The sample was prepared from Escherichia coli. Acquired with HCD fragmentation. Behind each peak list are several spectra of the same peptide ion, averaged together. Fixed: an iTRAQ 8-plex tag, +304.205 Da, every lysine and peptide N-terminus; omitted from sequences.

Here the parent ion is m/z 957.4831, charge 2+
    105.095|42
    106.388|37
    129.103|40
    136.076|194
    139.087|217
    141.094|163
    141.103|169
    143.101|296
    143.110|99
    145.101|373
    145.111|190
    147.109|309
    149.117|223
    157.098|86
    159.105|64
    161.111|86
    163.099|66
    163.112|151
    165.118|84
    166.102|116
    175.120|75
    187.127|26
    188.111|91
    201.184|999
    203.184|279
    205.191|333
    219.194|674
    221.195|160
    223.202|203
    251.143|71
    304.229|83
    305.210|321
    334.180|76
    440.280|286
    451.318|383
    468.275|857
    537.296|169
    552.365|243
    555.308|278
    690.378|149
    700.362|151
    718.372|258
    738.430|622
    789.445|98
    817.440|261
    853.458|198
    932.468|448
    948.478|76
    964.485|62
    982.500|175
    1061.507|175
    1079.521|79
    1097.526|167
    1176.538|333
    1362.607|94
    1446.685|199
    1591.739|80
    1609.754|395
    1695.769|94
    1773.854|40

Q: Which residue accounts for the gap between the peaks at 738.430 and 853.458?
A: The gap is 115.028, which matches asparagine (N) with deamidation, residue mass 115.027.

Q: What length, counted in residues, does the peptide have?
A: The peptide has 11 residues.

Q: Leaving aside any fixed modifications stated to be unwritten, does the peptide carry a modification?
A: Yes. Modification(s): deamidation on N7.

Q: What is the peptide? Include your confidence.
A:
1. YSYVDEN(deam)GETK (near certain)

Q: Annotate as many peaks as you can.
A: {"y1": 451.318, "y2": 552.365, "y4": 738.430, "y5": 853.458, "y6": 982.500, "y7": 1097.526, "y10": 1446.685, "b1": 468.275, "b2": 555.308, "b3": 718.372, "b4": 817.440, "b5": 932.468, "b6": 1061.507, "b7": 1176.538, "b9": 1362.607, "y6-H2O": 964.485, "y7-H2O": 1079.521, "b2-H2O": 537.296, "b3-H2O": 700.362, "a1": 440.280, "a3": 690.378, "a4": 789.445, "precursor-H2O²⁺": 948.478, "Y immonium": 136.076, "whole tag": 305.210}

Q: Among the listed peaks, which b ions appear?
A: b1, b2, b3, b4, b5, b6, b7 and b9.

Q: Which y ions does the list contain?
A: y1, y2, y4, y5, y6, y7 and y10.

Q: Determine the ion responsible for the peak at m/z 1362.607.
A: m/z 1362.607 is identified as b9, representing the first 9 residues (YSYVDENGE), charge 1+.

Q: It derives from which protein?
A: DNA-binding protein H-NS (hns, P0ACF8), residues 97 to 107.